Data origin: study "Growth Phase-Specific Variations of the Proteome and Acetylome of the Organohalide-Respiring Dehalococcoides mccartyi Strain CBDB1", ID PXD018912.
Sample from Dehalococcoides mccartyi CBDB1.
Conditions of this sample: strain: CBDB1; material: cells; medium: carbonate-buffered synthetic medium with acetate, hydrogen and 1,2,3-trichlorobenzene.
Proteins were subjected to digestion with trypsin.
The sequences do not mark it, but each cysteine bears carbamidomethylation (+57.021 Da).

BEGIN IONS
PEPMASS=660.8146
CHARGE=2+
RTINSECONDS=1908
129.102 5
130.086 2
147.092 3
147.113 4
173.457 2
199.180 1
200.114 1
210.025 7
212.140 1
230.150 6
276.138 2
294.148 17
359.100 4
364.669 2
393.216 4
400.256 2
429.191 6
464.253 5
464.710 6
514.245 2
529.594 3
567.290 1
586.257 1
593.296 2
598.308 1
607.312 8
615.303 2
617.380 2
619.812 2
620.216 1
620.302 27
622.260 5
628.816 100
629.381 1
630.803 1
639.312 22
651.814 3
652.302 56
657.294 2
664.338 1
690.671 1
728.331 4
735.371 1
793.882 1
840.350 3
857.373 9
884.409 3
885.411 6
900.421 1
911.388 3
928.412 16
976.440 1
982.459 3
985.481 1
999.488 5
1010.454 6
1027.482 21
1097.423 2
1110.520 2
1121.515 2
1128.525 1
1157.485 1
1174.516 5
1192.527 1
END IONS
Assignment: [Carbamyl]-RAGEEAAEAVM[Oxidation]K
How sure: leaning
Peak assignments: 147.113 (y1) | 294.148 (y2) | 393.216 (y3) | 464.253 (y4) | 593.296 (y5) | 664.338 (y6) | 735.371 (y7) | 1121.515 (y11) | 200.114 (b1) | 586.257 (b5) | 657.294 (b6) | 728.331 (b7) | 364.669 (b7(2+)) | 857.373 (b8) | 429.191 (b8(2+)) | 928.412 (b9) | 464.710 (b9(2+)) | 1027.482 (b10) | 514.245 (b10(2+)) | 1174.516 (b11) | 129.102 (y1-H2O) | 130.086 (y1-NH3) | 230.150 (y2-CH4SO) | 276.138 (y2-H2O) | 400.256 (y4-CH4SO) | 840.350 (b8-NH3) | 911.388 (b9-NH3) | 1010.454 (b10-NH3) | 1110.520 (b11-CH4SO) | 1157.485 (b11-NH3) | 900.421 (a9) | 999.488 (a10) | 628.816 (precursor-CH4SO(2+)) | 651.814 (precursor-H2O(2+)) | 652.302 (precursor-NH3(2+))